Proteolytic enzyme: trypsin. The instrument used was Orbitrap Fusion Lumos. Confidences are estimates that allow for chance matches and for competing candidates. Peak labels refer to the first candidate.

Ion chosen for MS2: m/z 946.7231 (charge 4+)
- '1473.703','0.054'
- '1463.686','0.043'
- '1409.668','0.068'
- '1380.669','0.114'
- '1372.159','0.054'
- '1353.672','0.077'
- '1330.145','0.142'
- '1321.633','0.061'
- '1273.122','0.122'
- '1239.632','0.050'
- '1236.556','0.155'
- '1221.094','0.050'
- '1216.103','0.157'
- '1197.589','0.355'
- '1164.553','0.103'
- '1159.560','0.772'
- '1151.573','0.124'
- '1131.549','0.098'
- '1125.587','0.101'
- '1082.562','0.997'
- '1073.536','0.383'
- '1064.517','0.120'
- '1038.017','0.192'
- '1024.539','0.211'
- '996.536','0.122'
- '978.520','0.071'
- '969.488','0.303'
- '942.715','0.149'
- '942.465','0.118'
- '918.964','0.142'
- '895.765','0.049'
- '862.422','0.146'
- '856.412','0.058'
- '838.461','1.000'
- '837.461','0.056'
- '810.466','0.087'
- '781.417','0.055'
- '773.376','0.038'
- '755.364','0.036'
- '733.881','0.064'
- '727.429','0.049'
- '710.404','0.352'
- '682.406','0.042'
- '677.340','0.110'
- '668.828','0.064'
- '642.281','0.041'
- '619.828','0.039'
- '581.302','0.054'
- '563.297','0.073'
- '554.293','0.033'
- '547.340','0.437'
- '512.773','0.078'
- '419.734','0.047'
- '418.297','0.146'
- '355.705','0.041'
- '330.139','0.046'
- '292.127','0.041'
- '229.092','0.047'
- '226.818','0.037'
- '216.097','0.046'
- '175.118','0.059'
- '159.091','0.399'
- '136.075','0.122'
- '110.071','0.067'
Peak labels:
838.461 b4
1082.562 y10
1159.560 y22 2+
547.340 b2
159.091 Imm-W
1073.536 y20 2+
1197.589 y11
710.404 b3
969.488 y18 2+
1024.539 b5
1038.017 y19 2+
1216.103 y23 2+
942.715 prec-NH3 4+ isotope
862.422 y16 2+
418.297 b1
918.964 y17 2+
1330.145 y25 2+
1273.122 y24 2+
136.075 Imm-Y
942.465 prec-NH3 4+
1380.669 y26 2+
1125.587 b6
810.466 a4
1353.672 b8
563.297 y5-H2O
1409.668 y13
110.071 Imm-H
1321.633 y25-NH3 2+
175.118 y1
781.417 y7
581.302 y5
1372.159 y26-NH3 2+
1473.703 y27 2+
1239.632 b7
229.092 NN internal
330.139 TNN internal
216.097 TN internal
682.406 a3
292.127 YQ internal
773.376 y22 3+
Potential peptides: {"[TMTpro]-LEYQWTNNIGDAHTIGTRPDN[Deamidated]GMLSLGVSYR": "secure, 99%"}
Neutral mass: 3782.863 Da; Stretches of unproven order: G10-D11, G16-R18, P19-D20, G22-L24, S25-L26, G27-Y30